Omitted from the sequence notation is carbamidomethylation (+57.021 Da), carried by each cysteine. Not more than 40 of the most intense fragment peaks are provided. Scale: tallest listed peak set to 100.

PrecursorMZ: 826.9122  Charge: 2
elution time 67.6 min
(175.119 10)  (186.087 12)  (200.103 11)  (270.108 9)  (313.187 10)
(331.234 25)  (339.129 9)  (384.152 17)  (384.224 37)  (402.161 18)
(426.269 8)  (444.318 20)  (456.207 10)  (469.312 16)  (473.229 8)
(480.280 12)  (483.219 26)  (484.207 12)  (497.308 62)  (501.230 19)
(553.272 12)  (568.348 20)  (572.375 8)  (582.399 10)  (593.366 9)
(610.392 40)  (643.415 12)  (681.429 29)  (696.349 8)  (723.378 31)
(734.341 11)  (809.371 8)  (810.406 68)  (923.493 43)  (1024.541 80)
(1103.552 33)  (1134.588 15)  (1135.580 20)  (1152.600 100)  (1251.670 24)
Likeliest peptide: ESANVQTLSGLNTYR, weak or ESANVQTISGLNTYR, weak
These differ only by I and L, which have the same mass.
Annotation (top candidate): 175.119 -> y1, 553.272 -> y4, 723.378 -> y6, 810.406 -> y7, 923.493 -> y8, 1024.541 -> y9, 1152.600 -> y10, 1251.670 -> y11, 402.161 -> b4, 501.230 -> b5, 1134.588 -> y10-H2O, 1135.580 -> y10-NH3, 270.108 -> b3-H2O, 384.152 -> b4-H2O, 483.219 -> b5-H2O, 484.207 -> b5-NH3, 186.087 -> int(AN)

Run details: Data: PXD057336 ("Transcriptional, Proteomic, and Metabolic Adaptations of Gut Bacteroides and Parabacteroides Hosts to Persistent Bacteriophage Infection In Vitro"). Enzyme: trypsin. The measurements used Orbitrap Exploris 480 as the mass spectrometer and HCD for fragmentation.